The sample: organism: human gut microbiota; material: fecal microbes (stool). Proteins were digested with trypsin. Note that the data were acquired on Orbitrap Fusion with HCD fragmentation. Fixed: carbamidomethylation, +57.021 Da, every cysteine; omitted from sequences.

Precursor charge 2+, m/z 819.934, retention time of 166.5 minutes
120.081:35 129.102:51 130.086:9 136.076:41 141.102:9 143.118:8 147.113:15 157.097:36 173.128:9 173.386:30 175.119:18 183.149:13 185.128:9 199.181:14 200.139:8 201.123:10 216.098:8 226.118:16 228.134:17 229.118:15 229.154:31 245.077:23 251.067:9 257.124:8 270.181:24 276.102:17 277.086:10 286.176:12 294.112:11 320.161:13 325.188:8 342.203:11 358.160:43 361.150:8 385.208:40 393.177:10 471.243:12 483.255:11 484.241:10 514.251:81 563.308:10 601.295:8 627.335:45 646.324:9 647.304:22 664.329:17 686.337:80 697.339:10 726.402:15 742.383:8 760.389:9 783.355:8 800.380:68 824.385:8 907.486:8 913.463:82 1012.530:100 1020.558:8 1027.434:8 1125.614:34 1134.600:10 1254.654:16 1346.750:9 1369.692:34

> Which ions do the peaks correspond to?
175.119 -> y1 +R, 686.337 -> y5, 800.380 -> y6 +N, 913.463 -> y7 +I, 1012.530 -> y8 +V, 1125.614 -> y9 +I, 563.308 -> y9++, 1254.654 -> y10 +E, 1369.692 -> y11 +D, 157.097 -> b1 +[Carbamyl]-L, 270.181 -> b2 +I, 385.208 -> b3 +D, 514.251 -> b4 +E, 627.335 -> b5 +I, 726.402 -> b6 +V, 783.355 -> y6-NH3, 129.102 -> a1, 200.139 -> internal IN-CO, 201.123 -> internal ID-CO, 228.134 -> internal IN, 229.118 -> internal ID, 245.077 -> internal DE, 325.188 -> internal INP, 342.203 -> internal EIV, 358.160 -> internal IDE, 471.243 -> internal IDEI, 136.076 -> imm. Y

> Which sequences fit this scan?
[Carbamyl]-LIDEIVINPHYNR [0.90]

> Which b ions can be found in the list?
b1, b2, b3, b4, b5 and b6.

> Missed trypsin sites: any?
No missed sites.